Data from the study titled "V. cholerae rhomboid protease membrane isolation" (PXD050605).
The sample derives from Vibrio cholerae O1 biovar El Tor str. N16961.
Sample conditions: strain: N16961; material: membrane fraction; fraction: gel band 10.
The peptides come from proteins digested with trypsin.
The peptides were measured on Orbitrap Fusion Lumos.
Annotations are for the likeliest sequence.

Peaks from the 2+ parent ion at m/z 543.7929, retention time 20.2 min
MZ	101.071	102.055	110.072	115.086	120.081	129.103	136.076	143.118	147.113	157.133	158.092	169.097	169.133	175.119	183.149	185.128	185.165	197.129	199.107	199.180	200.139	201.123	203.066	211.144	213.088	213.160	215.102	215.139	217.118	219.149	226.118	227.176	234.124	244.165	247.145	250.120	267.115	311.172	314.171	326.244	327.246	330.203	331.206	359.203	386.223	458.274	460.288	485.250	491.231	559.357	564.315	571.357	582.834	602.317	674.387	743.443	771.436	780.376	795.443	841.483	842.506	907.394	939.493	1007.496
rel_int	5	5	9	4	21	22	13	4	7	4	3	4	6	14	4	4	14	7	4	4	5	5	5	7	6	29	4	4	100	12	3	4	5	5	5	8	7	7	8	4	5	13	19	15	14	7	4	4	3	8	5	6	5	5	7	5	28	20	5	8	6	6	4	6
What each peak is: y1 +R at 175.119, y4 +ATL at 460.288, y5 +V at 559.357, y6 +D at 674.387, y7 +P at 771.436, y7 2+ at 386.223, b2 +SD at 203.066, y1-NH3 at 158.092
Proposed sequence: SDLPDVATLR, probable, 90%
Intensity explained: 14%; Backbone bonds with an ion: 6 of 9; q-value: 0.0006; Precursor neutral mass: 1085.571 Da; Order not fixed by the main ion series: S1-D2, A7-L9